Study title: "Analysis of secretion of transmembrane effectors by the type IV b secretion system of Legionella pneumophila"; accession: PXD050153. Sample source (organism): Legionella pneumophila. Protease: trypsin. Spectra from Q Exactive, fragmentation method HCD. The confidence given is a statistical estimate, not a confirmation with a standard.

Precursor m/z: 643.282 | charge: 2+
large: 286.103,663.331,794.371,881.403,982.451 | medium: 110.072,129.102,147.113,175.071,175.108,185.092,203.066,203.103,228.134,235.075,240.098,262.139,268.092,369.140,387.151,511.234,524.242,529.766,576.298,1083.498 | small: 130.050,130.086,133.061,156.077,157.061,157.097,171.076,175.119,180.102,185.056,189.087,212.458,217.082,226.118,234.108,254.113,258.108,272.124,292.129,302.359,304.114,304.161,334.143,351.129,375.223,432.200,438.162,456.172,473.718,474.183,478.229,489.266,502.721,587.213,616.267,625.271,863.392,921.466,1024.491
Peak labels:
129.10	y1-H2O
130.09	y1-NH3
147.11	y1
171.08	internal-ST-H2O
175.07	a2
175.11	internal-TT-CO
185.06	b2-H2O
185.09	internal-TT-H2O
189.09	internal-ST
203.07	b2
203.10	internal-TT
228.13	internal-NL
262.14	y2
286.10	b3-H2O
304.11	b3
375.22	y3
387.15	b4-H2O
432.20	y8-H2O^2
474.18	b5-H2O
489.27	y4
576.30	y5
663.33	y6
794.37	y7
863.39	y8-H2O
881.40	y8
982.45	y9
1083.50	y10
Plausible peptides:
1. DSTTSMSSNLDK (very strong, 99%)
Modified residues: none; Formula: C49H84N14O24S; Theoretical neutral mass: 1284.5504 Da; Cleavages seen: 10 of 11; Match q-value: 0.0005; Observed mass: 1284.549 Da; Order taken from the database: D1-S2